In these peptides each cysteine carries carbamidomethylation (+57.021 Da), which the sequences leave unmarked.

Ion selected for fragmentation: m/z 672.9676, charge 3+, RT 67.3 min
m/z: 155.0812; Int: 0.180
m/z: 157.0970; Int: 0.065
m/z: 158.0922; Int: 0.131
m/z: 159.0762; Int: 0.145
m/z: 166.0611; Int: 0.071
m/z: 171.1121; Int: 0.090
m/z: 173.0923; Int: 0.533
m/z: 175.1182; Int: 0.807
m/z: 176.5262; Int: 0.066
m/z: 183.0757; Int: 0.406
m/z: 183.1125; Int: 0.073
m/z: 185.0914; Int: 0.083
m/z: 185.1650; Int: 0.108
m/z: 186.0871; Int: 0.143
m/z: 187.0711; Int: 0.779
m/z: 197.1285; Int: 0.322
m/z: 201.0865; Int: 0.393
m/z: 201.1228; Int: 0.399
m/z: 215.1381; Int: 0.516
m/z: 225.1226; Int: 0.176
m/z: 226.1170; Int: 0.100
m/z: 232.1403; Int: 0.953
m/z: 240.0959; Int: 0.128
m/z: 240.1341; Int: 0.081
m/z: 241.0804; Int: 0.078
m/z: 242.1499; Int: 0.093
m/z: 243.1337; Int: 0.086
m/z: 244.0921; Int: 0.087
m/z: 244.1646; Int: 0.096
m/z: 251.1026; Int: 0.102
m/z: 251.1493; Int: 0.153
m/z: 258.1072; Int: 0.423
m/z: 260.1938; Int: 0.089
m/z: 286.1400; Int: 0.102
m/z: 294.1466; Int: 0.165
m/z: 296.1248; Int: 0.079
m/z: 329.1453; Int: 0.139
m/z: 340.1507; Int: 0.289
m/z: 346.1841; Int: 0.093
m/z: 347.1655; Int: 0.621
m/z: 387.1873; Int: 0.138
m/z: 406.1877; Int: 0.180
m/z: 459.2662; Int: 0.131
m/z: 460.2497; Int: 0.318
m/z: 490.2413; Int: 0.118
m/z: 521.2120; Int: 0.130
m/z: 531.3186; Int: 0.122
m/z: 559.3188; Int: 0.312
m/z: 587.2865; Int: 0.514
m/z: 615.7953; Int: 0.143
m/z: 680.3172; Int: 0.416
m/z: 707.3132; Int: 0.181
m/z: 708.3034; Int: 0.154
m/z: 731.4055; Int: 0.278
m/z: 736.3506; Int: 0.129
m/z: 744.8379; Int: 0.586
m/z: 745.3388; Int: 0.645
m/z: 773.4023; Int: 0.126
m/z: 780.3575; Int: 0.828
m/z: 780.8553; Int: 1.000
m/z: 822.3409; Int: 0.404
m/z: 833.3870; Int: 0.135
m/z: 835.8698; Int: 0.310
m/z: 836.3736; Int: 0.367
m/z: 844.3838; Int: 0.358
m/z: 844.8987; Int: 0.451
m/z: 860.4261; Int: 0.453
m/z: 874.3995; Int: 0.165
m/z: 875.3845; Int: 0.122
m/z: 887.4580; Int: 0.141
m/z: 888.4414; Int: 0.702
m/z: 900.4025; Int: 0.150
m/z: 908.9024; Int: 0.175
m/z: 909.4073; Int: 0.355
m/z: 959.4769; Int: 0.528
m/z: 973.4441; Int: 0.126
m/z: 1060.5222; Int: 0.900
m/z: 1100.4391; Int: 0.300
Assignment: EAEQAEERAEEASPWER (confidence 0.99)
Modifications: none
Elemental formula: C83H125N25O34
Calculated mass: 2015.8821 Da
Precursor mass error: -0.5 ppm
Intensity explained: 39%
Bonds covered: 10 of 16
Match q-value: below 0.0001
Protein match: AAA+ ATPase domain-containing protein (SPO1934, Q5LS36)
Location: 438-454
Species: Ruegeria pomeroyi
Precursor neutral mass: 2015.881 Da
Order not shown by the fragments: E1-A2, R8-E10, E11-S13, W15-E16
Interpreted peaks:
* 158.0922 = y1-NH3
* 173.0923 = a2
* 175.1182 = y1
* 183.0757 = b2-H2O
* 201.0865 = b2
* 294.1466 = y4 2+
* 329.1453 = int AEQ
* 490.2413 = y3
* 587.2865 = y4
* 615.7953 = y10 2+
* 680.3172 = y11 2+
* 744.8379 = y12 2+
* 745.3388 = y12 2+ 13C
* 780.3575 = y13 2+
* 780.8553 = y13 2+ 13C
* 835.8698 = y14-NH3 2+
* 836.3736 = y14-NH3 2+ 13C
* 844.3838 = y14 2+
* 874.3995 = y7
* 900.4025 = y15-NH3 2+
* 908.9024 = y15 2+
* 909.4073 = y15 2+ 13C

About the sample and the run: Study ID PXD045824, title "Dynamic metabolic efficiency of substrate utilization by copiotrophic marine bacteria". Species listed for the study: Alteromonas macleodii and Ruegeria pomeroyi DSS-3. Protease for the digest: trypsin. The instrument used was Orbitrap Fusion.